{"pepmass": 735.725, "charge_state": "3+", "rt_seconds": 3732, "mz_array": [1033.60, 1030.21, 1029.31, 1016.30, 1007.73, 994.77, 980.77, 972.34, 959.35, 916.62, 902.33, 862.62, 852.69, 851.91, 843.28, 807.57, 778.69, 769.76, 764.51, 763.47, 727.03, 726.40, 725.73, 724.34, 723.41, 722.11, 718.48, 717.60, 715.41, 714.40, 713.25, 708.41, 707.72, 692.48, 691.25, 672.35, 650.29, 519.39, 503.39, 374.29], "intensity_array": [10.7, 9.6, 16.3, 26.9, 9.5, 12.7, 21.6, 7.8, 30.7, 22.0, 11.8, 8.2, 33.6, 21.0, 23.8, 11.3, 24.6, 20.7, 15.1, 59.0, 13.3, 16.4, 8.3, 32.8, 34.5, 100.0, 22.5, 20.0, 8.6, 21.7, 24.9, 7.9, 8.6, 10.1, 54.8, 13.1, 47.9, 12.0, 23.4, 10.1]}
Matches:
- ATGLKPVFTEQGNVLFEQAR 90%
Mods: none; Elemental formula: C99H157N27O30; Theoretical neutral mass: 2204.1590 Da; Bond coverage: 8 of 19; Stretches of unproven order: A1-Q11, G12-N13
Peak labels:
ion	m/z
y3	374.29
y4	503.39
y5	650.29
y6	763.47
y7	862.62
y9	1033.60
b13++	672.35
b14++	722.11
b15++	778.69
b16++	851.91
b17++	916.62
b18++	980.77
b19++	1016.30
b15-H2O++ or y13++	769.76
y6 isotope	764.51

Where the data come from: Organism: Bacteroides thetaiotaomicron. Experimental condition: strain: 3731. Enzyme used for proteolysis: trypsin. Instrument and fragmentation method: LTQ Orbitrap Classic, CID. The fragment scans are low resolution (about ±0.5 m/z).